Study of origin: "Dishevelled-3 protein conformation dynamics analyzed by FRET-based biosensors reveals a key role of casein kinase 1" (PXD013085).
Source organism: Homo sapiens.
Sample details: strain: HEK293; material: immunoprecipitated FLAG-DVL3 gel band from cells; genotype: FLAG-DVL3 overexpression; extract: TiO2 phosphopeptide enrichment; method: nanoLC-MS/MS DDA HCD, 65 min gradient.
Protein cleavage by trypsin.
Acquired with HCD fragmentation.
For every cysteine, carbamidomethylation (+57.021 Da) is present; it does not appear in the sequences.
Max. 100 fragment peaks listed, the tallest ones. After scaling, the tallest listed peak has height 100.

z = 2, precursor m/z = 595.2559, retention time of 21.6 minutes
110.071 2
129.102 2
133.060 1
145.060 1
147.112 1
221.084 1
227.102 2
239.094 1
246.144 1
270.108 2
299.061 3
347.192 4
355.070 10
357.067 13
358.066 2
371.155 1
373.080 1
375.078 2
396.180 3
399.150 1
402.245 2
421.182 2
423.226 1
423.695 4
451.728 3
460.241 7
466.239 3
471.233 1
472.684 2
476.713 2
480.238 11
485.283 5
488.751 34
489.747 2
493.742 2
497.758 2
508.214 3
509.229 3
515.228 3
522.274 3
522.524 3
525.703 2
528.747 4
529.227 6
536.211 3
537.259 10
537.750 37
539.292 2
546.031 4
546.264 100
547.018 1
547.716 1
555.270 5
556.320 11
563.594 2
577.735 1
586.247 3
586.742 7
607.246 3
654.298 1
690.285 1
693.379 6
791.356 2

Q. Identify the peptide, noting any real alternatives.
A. DGPEHAT(+79.97)RLN 0.99

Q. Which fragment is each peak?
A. 133.06 is y_1, 246.14 is y_2, 402.25 is y_3, 654.30 is y_5, 791.36 is y_6, 396.18 is y_6^2+, 509.23 is y_8^2+, 270.11 is b_3, 399.15 is b_4, 536.21 is b_5, 607.25 is b_6, 472.68 is b_8^2+, 529.23 is b_9^2+, 485.28 is y_4-H3PO4, 556.32 is y_5-H3PO4, 693.38 is y_6-H3PO4, 347.19 is y_6-H3PO4^2+, 460.24 is y_8-H3PO4^2+, 488.75 is y_9-H3PO4^2+, 690.29 is b_7-H3PO4, 423.70 is b_8-H3PO4^2+, 480.24 is b_9-H3PO4^2+, 145.06 is a_2, 371.16 is a_4, 508.21 is a_5, 546.26 is precursor-H3PO4^2+, 586.25 is precursor-H2O^2+, 586.74 is precursor-NH3^2+, 227.10 is int PE, 421.18 is int GPEH, 110.07 is imm(H)

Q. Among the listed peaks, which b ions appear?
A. b3, b4, b5, b6, b8 and b9.

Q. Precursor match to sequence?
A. Compared with the calculated m/z (595.2535), the error amounts to +4.0 ppm.